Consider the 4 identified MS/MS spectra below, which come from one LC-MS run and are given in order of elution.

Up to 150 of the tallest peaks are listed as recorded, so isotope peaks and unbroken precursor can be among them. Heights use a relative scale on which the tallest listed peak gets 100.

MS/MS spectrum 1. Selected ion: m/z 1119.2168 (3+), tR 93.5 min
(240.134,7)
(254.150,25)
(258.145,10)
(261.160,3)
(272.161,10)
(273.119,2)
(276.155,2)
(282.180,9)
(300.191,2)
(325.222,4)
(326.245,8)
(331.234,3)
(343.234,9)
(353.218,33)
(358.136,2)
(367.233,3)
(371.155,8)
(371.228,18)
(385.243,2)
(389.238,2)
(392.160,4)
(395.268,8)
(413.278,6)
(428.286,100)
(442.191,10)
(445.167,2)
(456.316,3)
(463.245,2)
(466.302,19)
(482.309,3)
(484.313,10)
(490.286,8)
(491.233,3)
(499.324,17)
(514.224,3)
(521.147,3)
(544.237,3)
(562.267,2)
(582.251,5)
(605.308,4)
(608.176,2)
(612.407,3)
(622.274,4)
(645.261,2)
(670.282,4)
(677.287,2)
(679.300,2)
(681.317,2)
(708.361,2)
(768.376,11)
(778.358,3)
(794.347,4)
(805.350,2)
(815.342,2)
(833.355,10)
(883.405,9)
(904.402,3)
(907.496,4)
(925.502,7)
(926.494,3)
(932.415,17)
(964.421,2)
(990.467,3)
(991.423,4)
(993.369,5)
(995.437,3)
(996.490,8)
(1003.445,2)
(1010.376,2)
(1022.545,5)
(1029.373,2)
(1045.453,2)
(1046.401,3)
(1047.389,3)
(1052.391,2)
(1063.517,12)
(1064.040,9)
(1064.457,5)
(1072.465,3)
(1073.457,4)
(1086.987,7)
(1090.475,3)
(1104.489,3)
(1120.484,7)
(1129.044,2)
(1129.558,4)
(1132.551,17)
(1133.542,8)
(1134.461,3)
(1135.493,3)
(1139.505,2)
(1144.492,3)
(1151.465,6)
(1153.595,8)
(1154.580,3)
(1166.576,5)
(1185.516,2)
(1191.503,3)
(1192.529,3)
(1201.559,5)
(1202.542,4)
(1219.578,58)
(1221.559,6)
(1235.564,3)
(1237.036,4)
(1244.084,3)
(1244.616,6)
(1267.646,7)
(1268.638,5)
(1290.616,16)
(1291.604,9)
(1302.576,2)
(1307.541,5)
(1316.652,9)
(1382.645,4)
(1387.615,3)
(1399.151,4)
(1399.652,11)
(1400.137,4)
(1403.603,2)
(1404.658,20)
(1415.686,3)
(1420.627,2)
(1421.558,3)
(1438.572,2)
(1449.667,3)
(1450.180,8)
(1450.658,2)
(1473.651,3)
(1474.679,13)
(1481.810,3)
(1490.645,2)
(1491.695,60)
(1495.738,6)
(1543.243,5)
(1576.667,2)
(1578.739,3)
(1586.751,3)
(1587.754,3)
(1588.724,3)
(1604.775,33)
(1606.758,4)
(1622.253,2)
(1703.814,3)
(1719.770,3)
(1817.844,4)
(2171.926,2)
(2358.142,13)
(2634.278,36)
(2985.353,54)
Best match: ISAVSTYFETMPYRVDIDTGIIDYDTLEK
P(correct): 99%
Peak labels:
276.155 y2 +EK
389.238 y3 +L
490.286 y4 +T
605.308 y5 +D
768.376 y6 +Y
883.405 y7 +D
996.490 y8 +I
1166.576 y10 +GI
1267.646 y11 +T
1382.645 y12 +D
1495.738 y13 +I
1063.517 y18 2+
1129.044 y19 2+ +M
2358.142 y20 +T
1244.084 y21 2+ +E
2634.278 y22 +F
1399.151 y23 2+ +Y
1449.667 y24 2+ +T
2985.353 y25 +S
272.161 b3 +ISA
371.228 b4 +V
258.145 y2-H2O
1235.564 y21-NH3 2+
254.150 b3-H2O
353.218 b4-H2O
1086.987 b19-NH3 2+
343.234 a4
385.243 internal TGII
392.160 internal MPY
1399.652 y23 2+ iso1
1450.180 y24 2+ iso1

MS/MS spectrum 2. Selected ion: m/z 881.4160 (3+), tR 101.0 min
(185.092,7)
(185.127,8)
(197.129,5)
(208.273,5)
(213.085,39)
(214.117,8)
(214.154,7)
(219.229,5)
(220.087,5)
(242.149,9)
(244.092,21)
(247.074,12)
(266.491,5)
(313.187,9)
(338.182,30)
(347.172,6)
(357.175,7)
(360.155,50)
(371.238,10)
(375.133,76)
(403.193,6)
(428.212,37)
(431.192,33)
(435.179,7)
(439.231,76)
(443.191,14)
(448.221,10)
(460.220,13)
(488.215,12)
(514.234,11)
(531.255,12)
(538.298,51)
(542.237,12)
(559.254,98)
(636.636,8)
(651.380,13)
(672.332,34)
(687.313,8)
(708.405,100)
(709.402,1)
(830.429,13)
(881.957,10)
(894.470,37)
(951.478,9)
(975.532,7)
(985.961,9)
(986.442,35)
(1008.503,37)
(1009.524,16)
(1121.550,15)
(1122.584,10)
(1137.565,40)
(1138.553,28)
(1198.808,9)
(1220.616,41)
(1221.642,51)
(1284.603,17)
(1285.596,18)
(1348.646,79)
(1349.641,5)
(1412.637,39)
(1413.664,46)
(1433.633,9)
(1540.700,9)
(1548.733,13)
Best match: MDQIAIPDFAQGAM[+15.9949]ENWGLVTYR
P(correct): 99%
Peak labels:
338.182 y2 +YR
439.231 y3 +T
538.298 y4 +V
651.380 y5 +L
708.405 y6 +G
894.470 y7 +W
1137.565 y9 +EN
1284.603 y10 +M[+15.9949]
1540.700 y13 +QGA
985.961 y17 2+
247.074 b2 +MD
375.133 b3 +Q
488.215 b4 +I
559.254 b5 +A
672.332 b6 +I
460.220 a4
531.255 a5
185.092 internal PD-CO
185.127 internal IA
213.085 internal PD
214.154 internal QI-CO
242.149 internal QI
244.092 internal DQ
313.187 internal QIA
347.172 internal FAQ
357.175 internal DQI
360.155 internal PDF
428.212 internal DQIA
431.192 internal PDFA
709.402 y6 iso1
1285.596 y10 iso1

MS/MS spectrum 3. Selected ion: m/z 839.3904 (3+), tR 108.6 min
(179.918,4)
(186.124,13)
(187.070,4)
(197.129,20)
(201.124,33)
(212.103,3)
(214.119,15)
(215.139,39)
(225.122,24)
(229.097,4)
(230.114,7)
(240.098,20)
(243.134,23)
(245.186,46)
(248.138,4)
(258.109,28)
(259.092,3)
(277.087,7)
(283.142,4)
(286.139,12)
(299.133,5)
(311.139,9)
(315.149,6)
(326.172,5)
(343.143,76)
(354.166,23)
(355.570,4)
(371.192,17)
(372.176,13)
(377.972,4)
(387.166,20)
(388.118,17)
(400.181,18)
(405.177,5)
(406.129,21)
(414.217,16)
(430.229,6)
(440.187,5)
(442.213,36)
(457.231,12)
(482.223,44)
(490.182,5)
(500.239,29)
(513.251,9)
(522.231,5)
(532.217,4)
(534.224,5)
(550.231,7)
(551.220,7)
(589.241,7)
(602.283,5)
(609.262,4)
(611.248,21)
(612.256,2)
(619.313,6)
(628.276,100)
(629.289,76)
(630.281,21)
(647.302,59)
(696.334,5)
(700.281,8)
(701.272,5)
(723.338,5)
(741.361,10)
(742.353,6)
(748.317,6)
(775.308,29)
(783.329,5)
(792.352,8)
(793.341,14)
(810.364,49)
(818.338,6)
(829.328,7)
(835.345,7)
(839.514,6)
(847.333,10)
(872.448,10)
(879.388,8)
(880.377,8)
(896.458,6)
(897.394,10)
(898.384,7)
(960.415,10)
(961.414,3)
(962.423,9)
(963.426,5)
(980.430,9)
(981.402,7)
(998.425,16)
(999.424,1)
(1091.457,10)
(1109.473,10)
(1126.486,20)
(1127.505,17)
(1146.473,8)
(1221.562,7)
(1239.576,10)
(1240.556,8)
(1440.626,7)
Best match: EIEQFYSTQIEEM[+15.9949]PMNVADLI
P(correct): 95%
Also possible: EIEQFYSTQIEEMPM[+15.9949]NVADLI - 5%
The doubt is over which residue is modified.
Peak labels, assuming the first:
245.186 y2 +LI
872.448 y8
243.134 b2 +EI
372.176 b3 +E
500.239 b4 +Q
647.302 b5 +F
810.364 b6 +Y
897.394 b7 +S
998.425 b8 +T
1126.486 b9 +Q
1239.576 b10 +I
225.122 b2-H2O
354.166 b3-H2O
482.223 b4-H2O
629.289 b5-H2O
630.281 b5-NH3
792.352 b6-H2O
793.341 b6-NH3
879.388 b7-H2O
880.377 b7-NH3
980.430 b8-H2O
981.402 b8-NH3
1109.473 b9-NH3
1221.562 b10-H2O
215.139 a2
286.139 internal VAD
343.143 internal PMN
371.192 internal IEQ
387.166 internal EQF-H2O
388.118 internal EEM[+15.9949]-H2O
400.181 internal NVAD
405.177 internal EQF
406.129 internal EEM[+15.9949]
430.229 internal STQI
442.213 internal PMNV
513.251 internal PMNVA
628.276 internal PMNVAD
999.424 b8 iso1

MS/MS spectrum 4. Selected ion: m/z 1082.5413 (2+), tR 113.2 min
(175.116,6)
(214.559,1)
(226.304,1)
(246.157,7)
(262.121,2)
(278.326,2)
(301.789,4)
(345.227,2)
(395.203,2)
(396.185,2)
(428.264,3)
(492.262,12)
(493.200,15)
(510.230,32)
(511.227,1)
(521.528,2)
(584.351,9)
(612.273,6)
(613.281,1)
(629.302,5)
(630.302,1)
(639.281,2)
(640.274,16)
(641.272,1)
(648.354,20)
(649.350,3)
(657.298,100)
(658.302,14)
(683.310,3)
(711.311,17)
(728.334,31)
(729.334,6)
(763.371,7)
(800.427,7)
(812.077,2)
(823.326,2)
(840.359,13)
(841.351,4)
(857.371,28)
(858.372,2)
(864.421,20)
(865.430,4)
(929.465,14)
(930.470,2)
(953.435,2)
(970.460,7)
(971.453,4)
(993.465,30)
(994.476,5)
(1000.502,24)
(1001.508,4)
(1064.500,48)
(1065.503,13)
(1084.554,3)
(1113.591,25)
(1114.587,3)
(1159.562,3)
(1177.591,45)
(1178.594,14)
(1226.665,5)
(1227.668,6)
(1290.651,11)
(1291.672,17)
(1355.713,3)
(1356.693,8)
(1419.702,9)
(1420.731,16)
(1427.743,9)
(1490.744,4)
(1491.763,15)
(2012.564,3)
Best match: QGLNNFAEILAETDGVM[+15.9949]VAR
P(correct): 99%
Peak labels:
175.116 y1 +R
246.157 y2 +A
345.227 y3 +V
492.262 y4 +M[+15.9949]
648.354 y6 +GV
763.371 y7 +D
864.421 y8 +T
993.465 y9 +E
1064.500 y10 +A
1177.591 y11 +L
1290.651 y12 +I
1419.702 y13 +E
1490.744 y14 +A
584.351 y6-CH4SO
800.427 y8-CH4SO
929.465 y9-CH4SO
1000.502 y10-CH4SO
1113.591 y11-CH4SO
1159.562 y11-H2O
1226.665 y12-CH4SO
1355.713 y13-CH4SO
395.203 b4-H2O
396.185 b4-NH3
510.230 b5-NH3
657.298 b6-NH3
728.334 b7-NH3
857.371 b8-NH3
970.460 b9-NH3
658.302 b6-NH3 iso1
729.334 b7-NH3 iso1
858.372 b8-NH3 iso1
865.430 y8 iso1
930.470 y9-CH4SO iso1
994.476 y9 iso1
1001.508 y10-CH4SO iso1
1065.503 y10 iso1
1114.587 y11-CH4SO iso1
1178.594 y11 iso1
1227.668 y12-CH4SO iso1

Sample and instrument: Source species: Sordaria macrospora. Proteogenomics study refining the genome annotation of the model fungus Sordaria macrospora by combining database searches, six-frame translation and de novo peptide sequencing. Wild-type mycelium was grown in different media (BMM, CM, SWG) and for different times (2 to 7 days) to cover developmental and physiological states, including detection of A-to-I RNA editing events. Mycelium ground in liquid nitrogen, buffer extraction, ethanol precipitation, trypsin or GluC digestion; fractionated peptides on Ultimate 3000 nanoLC with Q Exactive HF, or unfractionated on Orbitrap Fusion Lumos for label-free quantification and PRM; PEAKS searches. Sample conditions: strain: R19027 (wild type); genotype: wild type; genome: PRJNA391581; material: mycelium; time: 7 days; medium: BMM liquid medium; method: trypsin digestion, pH 8. The sample was digested using trypsin.